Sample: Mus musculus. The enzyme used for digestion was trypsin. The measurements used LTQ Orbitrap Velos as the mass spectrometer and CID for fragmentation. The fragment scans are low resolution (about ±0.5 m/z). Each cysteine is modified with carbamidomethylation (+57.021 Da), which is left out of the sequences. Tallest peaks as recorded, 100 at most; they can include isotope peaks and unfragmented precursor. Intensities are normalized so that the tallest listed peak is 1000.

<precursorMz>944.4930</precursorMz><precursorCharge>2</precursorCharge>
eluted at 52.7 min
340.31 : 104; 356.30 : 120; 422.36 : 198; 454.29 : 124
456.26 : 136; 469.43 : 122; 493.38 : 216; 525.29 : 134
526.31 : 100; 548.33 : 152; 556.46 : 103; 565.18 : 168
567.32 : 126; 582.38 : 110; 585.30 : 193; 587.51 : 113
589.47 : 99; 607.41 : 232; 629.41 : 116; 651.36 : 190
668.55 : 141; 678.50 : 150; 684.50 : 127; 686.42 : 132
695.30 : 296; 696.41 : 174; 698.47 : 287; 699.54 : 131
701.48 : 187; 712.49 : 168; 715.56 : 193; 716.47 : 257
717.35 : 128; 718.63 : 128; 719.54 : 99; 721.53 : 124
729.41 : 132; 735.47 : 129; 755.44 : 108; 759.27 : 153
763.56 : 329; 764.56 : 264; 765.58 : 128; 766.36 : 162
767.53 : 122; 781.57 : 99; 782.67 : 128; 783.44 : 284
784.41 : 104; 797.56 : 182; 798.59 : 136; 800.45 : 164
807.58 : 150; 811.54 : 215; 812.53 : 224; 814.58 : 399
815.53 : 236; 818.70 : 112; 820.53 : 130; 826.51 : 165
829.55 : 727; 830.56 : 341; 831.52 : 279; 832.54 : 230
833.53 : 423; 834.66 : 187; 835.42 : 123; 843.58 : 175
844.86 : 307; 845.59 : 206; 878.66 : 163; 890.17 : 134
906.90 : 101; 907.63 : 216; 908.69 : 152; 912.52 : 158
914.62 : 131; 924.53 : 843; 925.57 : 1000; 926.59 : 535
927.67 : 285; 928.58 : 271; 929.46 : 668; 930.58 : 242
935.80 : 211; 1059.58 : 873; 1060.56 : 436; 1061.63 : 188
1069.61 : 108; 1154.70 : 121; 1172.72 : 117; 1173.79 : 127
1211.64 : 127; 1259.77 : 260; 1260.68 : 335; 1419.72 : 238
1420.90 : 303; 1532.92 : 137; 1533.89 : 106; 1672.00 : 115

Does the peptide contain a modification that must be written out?
Negative.

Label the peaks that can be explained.
422.36 y4
493.38 y5 +A
607.41 y6 +N
735.47 y7 +Q
1059.58 y10 +IPN
1172.72 y11 +L
1259.77 y12 +S
1419.72 y13 +C
1532.92 y14 +L
356.30 b3 +VQQ
469.43 b4 +L
629.41 b5 +C
716.47 b6 +S
829.55 b7 +L
698.47 b6-18
811.54 b7-18
812.53 b7-17
924.53 b8-18
925.57 b8-17
914.62 a8
935.80 parent-18(2+)
699.54 b6-18 13C
717.35 b6 13C
830.56 b7 13C
926.59 b8-17 13C
1060.56 y10 13C
1533.89 y14 13C

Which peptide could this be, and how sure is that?
#1 VQQLCSLIPNQNAGFAK: very high, 99%